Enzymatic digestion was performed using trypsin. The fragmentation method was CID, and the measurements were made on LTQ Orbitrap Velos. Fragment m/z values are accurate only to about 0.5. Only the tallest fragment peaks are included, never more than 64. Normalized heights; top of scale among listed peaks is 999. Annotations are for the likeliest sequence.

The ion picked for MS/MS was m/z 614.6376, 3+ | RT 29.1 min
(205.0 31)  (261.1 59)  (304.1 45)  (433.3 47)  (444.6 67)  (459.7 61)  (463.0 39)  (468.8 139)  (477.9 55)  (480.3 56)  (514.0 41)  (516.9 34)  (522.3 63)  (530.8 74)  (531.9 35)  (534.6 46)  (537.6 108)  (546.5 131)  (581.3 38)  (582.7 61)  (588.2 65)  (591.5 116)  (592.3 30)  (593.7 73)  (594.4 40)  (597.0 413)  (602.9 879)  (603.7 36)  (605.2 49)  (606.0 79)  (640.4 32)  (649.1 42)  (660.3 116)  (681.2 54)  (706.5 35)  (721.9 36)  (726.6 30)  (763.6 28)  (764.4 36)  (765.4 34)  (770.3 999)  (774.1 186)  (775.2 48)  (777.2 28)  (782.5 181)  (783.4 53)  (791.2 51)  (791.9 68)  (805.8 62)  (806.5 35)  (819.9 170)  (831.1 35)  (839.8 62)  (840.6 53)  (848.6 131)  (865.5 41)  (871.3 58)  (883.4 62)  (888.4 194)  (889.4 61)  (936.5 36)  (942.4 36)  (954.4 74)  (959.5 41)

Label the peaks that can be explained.
y8	888.4
y7	774.1
b7 or b15-H2O++	782.5
b9-H2O++	468.8
y5	546.5
b16++	848.6
y6	660.3
b11++	591.5
b9	954.4
y10++	530.8
b8	883.4
y8 iso1	889.4
y2	261.1
y9++	480.3
b6	681.2
y7 iso1	775.2
y9	959.5

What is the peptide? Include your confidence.
TIHTDITTANNNDGLNK
Confidence: high, 99%
Could also be: nothing close

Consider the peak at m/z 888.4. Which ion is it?
At m/z 888.4: y8, corresponding to the last 8 residues (NNNDGLNK), charge 1+.

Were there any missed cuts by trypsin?
No site was missed.

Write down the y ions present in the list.
y2, y5, y6, y7, y8, y9 and y10.